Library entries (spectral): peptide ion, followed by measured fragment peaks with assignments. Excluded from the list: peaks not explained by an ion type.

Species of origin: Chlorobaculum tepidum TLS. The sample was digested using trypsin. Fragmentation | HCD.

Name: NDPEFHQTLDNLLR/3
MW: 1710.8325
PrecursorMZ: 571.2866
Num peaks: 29
185.092 14 DP-28 internal
199.108 26 PE-28 internal
200.139 17 NL-28 internal
202.082 53 a2
212.066 20 b2-18
213.088 17 DP internal
227.102 53 PE internal
228.133 16 NL internal
230.077 56 b2
257.139 23 FH-28 internal
266.125 14 HQ internal
285.135 39 FH internal
288.203 72 y2
343.161 14 LDN internal
374.171 19 PEF internal
511.230 23 PEFH internal
515.330 61 y4
555.307 52 y9^2
628.840 38 y10^2
630.356 76 y5
684.359 16 y11-18^2
693.362 21 y11^2
732.884 28 y12-18^2
741.888 100 y12^2
743.439 43 y6
844.489 92 y7
955.526 40 y8-17
972.546 98 y8
1109.606 35 y9
Reliability: 99%

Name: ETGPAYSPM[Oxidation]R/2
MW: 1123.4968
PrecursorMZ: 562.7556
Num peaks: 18
203.103 13 a2
213.087 13 b2-18
226.118 28 GPA internal
355.209 18 y3-64
367.161 29 b4-18
419.202 66 y3
438.199 17 b5-18
442.241 57 y4-64
447.711 9 y8^2
506.239 99 y4
605.304 68 y5-64
669.303 100 y5
676.341 36 y6-64
740.341 44 y6
773.394 25 y7-64
830.415 41 y8-64
837.390 22 y7
894.412 27 y8
Reliability: 99%